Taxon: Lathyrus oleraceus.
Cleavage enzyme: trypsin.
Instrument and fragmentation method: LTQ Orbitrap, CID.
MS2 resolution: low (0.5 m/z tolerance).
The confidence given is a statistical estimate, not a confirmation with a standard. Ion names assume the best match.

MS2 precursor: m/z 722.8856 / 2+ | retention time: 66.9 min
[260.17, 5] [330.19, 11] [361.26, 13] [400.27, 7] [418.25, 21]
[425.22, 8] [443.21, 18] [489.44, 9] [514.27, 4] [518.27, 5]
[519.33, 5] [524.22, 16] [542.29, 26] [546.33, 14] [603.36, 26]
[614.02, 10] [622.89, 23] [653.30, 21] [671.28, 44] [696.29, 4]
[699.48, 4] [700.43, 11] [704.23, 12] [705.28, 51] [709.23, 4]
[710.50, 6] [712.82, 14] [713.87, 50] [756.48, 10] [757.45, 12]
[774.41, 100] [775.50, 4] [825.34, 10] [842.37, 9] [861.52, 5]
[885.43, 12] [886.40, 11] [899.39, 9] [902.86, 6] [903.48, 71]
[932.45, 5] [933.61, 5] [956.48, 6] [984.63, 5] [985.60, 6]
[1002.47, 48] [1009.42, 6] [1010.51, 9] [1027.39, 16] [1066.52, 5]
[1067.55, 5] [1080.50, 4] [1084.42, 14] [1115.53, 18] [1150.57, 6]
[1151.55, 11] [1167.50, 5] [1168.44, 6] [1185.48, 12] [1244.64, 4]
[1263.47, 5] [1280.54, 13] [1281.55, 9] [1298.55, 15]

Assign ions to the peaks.
260.17 = y2; 330.19 = b3; 361.26 = y3; 400.27 = y4-H2O; 418.25 = y4; 425.22 = b4-H2O; 443.21 = b4; 489.44 = y5; 514.27 = a5; 524.22 = b5-H2O; 542.29 = b5; 546.33 = y6; 603.36 = y7; 622.89 = y13^2; 653.30 = b6-H2O; 671.28 = b6; 699.48 = y8-H2O; 713.87 = p-H2O^2; 774.41 = y9; 775.50 = y9 iso1; 825.34 = b8-NH3; 842.37 = b8; 885.43 = y10-H2O; 899.39 = b9; 903.48 = y10; 956.48 = b10; 985.60 = y11-NH3; 1002.47 = y11; 1009.42 = b11-H2O; 1010.51 = b11-NH3; 1027.39 = b11; 1066.52 = b12-H2O; 1067.55 = b12-NH3; 1084.42 = b12; 1115.53 = y12; 1167.50 = b13-H2O; 1168.44 = b13-NH3; 1185.48 = b13; 1244.64 = y13; 1280.54 = b14-H2O; 1298.55 = b14

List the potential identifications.
#1 SIEIVEGNGGAGTIK, 0.99